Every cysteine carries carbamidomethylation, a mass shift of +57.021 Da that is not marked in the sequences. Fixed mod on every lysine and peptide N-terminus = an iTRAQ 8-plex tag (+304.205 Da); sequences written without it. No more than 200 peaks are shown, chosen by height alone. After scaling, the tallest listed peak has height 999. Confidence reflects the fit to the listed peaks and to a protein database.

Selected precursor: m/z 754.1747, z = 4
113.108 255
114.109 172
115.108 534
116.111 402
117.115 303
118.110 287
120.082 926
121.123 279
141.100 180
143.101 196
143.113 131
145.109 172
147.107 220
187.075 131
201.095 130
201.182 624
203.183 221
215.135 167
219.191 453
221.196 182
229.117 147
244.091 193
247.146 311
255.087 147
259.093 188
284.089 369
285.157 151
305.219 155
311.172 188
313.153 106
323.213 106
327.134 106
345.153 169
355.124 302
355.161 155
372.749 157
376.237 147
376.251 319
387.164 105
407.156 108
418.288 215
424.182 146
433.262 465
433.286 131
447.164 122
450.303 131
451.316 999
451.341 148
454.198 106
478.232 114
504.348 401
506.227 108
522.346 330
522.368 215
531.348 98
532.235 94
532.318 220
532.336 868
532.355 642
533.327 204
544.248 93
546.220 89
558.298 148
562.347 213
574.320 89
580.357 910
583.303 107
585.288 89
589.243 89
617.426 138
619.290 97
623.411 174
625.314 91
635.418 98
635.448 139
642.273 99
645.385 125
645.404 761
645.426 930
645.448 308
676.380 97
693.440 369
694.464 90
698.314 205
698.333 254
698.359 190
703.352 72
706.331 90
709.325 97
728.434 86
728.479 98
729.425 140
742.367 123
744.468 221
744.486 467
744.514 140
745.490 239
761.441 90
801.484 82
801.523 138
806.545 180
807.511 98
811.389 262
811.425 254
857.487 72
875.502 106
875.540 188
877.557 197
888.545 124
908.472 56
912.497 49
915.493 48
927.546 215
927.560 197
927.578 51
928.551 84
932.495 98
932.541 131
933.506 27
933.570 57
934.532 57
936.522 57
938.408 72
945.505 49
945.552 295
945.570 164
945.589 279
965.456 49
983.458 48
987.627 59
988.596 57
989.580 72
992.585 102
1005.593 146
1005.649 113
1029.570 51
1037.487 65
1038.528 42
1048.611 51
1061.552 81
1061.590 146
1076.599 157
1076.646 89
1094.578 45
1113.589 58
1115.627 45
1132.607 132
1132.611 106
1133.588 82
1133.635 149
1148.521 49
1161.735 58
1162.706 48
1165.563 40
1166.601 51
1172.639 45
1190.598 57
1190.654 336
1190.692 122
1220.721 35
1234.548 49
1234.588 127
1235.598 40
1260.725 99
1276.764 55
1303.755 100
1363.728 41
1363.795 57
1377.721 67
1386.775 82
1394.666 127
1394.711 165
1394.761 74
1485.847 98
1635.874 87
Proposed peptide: AGVLVGSGMGGLTVFSDGVQALIEK (confidence 99%)
Modified residues: only the fixed ones
Elemental formula: C120[13C]14H225N33[15N]2O40S
Monoisotopic mass: 3012.6779 Da
Precursor error: -2.7 ppm
Bonds covered: 18 of 24
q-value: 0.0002
Precursor neutral mass: 3012.670 Da
Order not fixed by the main ion series: G2-V3, T13-F15, G18-Q20, A21-L22
Peaks accounted for: 113.108 reporter, 114.109 reporter, 115.108 reporter, 116.111 reporter, 117.115 reporter, 118.110 reporter, 285.157 int(GVQ), 376.251 b1, 407.156 int(FSDG), 451.316 y1, 504.348 a3, 532.336 b3, 562.347 y2-H2O, 580.357 y2, 617.426 a4, 645.426 b4, 693.440 y3, 744.486 b5, 745.490 b5 isotope, 801.523 b6, 877.557 y5, 888.545 b7, 927.560 b8-H2O, 945.570 b8, 987.627 y6-H2O, 988.596 y6-NH3, 1048.611 a9, 1076.599 b9, 1115.627 b10-H2O, 1133.635 b10, 1161.735 y8, 1172.639 b11-H2O, 1190.654 b11, 1276.764 y9, 1303.755 b12, 1363.795 y10, 1386.775 b13-H2O, 1485.847 b14-H2O

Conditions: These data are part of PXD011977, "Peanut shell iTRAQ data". Sample species: Arachis hypogaea. Sample conditions: run type: fraction series; material: shell; extract: high-pH reversed-phase peptide fraction; itraq channels: mixed treatment conditions. Protease for the digest: trypsin. Instrument for these spectra: TripleTOF 5600.